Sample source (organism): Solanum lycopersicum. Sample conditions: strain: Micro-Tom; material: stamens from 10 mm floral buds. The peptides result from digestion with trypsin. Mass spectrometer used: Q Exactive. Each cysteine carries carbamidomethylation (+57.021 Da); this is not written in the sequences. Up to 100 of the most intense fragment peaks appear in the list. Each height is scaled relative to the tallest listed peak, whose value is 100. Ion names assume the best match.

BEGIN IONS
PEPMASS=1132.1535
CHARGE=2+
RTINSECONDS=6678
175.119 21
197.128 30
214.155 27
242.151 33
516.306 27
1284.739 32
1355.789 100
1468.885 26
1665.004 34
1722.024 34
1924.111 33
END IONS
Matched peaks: 175.119 [y1], 197.128 [int PV], 214.155 [a2], 242.151 [b2], 516.306 [y4], 1284.739 [y11], 1355.789 [y12], 1468.885 [y13], 1665.004 [y15], 1722.024 [y16]
Interpretation: QIVNSGPVIASQLLLVDEVIR
Reliability: 0.90
Lower-ranked matches: nothing close
PTMs: none
Theoretical neutral mass: 2262.2947 Da
Precursor mass error: -1.0 ppm
Share of listed intensity explained: 92%
Bond coverage: 8 of 20
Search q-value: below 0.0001